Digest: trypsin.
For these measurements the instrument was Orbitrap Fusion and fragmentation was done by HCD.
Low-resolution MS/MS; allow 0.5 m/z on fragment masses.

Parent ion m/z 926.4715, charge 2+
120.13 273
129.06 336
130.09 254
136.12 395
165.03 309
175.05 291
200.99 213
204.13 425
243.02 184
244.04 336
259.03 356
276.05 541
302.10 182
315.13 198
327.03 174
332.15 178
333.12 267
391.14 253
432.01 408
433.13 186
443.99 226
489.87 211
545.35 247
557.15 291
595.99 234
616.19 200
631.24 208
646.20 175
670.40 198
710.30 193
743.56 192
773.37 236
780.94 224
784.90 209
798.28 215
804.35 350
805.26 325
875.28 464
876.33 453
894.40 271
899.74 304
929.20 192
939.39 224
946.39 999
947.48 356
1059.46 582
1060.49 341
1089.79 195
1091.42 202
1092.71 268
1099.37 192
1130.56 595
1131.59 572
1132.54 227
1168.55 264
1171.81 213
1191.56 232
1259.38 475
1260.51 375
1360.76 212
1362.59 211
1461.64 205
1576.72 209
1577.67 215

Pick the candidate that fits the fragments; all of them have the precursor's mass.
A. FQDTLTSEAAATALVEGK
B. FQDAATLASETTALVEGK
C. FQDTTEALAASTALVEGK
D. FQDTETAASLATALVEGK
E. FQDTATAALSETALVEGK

FQDTTEALAASTALVEGK, option C. b and y ions matched in the spectrum: 11 for A, 10 for B, 16 for C, 12 for D and 10 for E.

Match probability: 99%
Fragment annotation:
y10	946.39
y12	1130.56
y11	1059.46
b2	276.05
y13	1259.38
y9	875.28
y2	204.13
y4	432.01
y13 13C	1260.51
y10 13C	947.48
b2-17	259.03
y8	804.35
y11 13C	1060.49
y1-18	129.06
y3	333.12
b3	391.14
y5	545.35
y16 13C	1577.67
y14	1360.76
y16	1576.72
y15	1461.64
y6	616.19
y3-18	315.13